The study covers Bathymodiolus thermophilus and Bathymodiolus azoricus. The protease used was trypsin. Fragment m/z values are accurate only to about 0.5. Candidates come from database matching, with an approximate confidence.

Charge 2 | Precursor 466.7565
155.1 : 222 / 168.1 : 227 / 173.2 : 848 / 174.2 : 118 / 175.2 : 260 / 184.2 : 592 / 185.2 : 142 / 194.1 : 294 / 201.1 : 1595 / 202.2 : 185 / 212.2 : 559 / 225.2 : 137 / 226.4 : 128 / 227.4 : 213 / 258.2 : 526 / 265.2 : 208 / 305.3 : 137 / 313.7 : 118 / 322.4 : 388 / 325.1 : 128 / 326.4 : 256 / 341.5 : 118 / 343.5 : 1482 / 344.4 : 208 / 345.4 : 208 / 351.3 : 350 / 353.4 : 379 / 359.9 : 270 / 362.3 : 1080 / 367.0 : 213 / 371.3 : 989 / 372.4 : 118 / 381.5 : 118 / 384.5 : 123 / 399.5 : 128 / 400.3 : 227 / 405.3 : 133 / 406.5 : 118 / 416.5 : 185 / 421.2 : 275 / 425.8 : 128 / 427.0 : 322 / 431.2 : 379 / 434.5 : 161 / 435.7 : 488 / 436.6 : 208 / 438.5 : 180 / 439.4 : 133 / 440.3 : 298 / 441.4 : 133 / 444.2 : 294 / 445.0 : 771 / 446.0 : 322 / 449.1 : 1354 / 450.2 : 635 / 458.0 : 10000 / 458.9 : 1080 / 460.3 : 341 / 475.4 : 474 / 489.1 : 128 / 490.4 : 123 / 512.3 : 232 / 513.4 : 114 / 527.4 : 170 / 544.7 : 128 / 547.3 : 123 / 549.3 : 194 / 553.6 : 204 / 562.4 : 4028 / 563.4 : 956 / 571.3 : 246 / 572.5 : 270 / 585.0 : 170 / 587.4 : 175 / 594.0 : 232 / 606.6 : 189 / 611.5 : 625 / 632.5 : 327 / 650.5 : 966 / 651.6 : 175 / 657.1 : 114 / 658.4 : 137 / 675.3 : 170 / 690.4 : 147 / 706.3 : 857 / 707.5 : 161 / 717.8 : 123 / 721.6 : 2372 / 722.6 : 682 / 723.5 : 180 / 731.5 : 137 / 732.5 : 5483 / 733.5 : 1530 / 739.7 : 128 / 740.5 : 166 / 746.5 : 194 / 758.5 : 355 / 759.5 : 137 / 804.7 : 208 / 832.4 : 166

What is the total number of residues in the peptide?
It has 9 residues.

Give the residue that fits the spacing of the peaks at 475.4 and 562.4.
gap=87.0; residue=serine (S); residue mass=87.0

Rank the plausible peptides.
AEGISISQK
How sure: 99%

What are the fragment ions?
y3 362.3
y4 475.4
y5 562.4
y7 732.5
b2 201.1
b4 371.3
b6 571.3
b5-H2O 440.3
a2 173.2
precursor-H2O++ 458.0
b4 M+1 372.4
y5 M+1 563.4
y7 M+1 733.5

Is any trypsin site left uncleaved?
No missed sites.

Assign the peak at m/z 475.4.
m/z 475.4, ion y4, the last 4 residues (ISQK), charge 1+.

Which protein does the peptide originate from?
AprA (aprA, A8JZM3, Bathymodiolus thermophilus), residues 462 to 470.

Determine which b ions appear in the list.
b2, b4 and b6.